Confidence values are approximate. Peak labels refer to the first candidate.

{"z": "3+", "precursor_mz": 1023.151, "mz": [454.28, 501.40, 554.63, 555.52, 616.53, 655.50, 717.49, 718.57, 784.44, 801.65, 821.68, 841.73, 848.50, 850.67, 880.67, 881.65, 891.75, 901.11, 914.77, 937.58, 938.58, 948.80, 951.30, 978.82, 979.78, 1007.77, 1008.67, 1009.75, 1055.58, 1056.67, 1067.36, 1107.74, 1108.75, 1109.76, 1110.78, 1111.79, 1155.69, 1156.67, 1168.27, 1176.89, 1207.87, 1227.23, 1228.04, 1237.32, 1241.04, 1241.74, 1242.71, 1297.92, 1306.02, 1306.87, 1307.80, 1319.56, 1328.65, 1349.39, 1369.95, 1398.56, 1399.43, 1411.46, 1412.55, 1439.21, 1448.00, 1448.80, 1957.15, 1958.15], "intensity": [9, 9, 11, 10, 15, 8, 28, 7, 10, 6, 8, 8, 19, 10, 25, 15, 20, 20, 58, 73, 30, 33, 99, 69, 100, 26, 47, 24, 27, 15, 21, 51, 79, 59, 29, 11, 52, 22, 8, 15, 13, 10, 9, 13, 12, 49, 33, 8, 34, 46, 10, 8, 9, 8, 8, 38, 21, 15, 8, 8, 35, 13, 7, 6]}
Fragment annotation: 1207.87 (y13), 1306.87 (y14 +V), 914.77 (y29+++), 979.78 (b21++), 1297.92 (y28-H2O++), 848.50 (b10-H2O), 1241.74 (b27-H2O++), 1307.80 (y14 isotope)
Peptide candidates: {"GDPGEAGPQGDQGREGPVGVPGDP[+15.9949]GEAGPIGPK": 0.15, "GDPGEAGPQGDQGREGPVGVPGDPGEAGP[+15.9949]IGPK": 0.10, "GDPGEAGPQGDQGREGPVGVPGDPGEAGPIGP[+15.9949]K": 0.10, "something unlisted": 0.65}
Precursor neutral mass: 3066.431 Da

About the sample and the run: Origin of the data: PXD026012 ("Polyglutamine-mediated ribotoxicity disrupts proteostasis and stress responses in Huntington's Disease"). Species in the dataset: Homo sapiens and Mus musculus. Experimental condition: method: CID, ion trap MS/MS peak list (MaxQuant). Digest: trypsin. The fragment scans are low resolution (about ±0.5 m/z).